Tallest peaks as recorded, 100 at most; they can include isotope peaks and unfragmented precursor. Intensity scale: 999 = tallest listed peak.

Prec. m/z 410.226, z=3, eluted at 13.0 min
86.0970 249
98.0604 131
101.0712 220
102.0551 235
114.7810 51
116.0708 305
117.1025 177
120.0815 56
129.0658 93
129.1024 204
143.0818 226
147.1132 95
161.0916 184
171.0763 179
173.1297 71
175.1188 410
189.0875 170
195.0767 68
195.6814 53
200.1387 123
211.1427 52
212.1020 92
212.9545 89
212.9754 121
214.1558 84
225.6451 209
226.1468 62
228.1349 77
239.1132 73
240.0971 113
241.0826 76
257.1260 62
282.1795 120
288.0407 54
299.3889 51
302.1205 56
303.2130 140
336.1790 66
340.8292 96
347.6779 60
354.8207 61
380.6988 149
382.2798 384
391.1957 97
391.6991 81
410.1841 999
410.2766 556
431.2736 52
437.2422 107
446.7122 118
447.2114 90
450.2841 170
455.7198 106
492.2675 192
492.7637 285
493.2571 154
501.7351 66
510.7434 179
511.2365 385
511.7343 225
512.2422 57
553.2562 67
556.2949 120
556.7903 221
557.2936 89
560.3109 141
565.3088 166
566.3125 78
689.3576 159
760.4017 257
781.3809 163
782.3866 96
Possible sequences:
1. VQQLAEEQKR, confident, 99%
Modifications: none
Chemical formula: C51H89N17O18
Calculated monoisotopic mass: 1227.6571 Da
Explained intensity: 33%
Protein: Large ribosomal subunit protein mL64 (GADD45GIP1, A1A4P4)
Position in protein: 105-114
Neutral mass: 1227.656 Da
Fragment matches:
86.0970 → L/I immonium
101.0712 → Q immonium
102.0551 → E immonium
175.1188 → y1
200.1387 → a2
228.1349 → b2
303.2130 → y2
336.1790 → y5-H2O^2+
380.6988 → y6^2+
431.2736 → y3
437.2422 → y7^2+
492.2675 → y8-H2O^2+
492.7637 → y8-NH3^2+
556.2949 → y9-H2O^2+
556.7903 → y9-NH3^2+
557.2936 → y9-NH3^2+ 13C
560.3109 → y4
565.3088 → y9^2+
689.3576 → y5
760.4017 → y6
781.3809 → b7-NH3
782.3866 → b7-NH3 13C

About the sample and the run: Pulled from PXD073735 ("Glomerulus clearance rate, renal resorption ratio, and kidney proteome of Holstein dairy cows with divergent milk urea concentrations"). In terms of species, the sample is from Bos taurus. Peptides were generated by digestion with trypsin. The mass spectrometer was Q Exactive HF.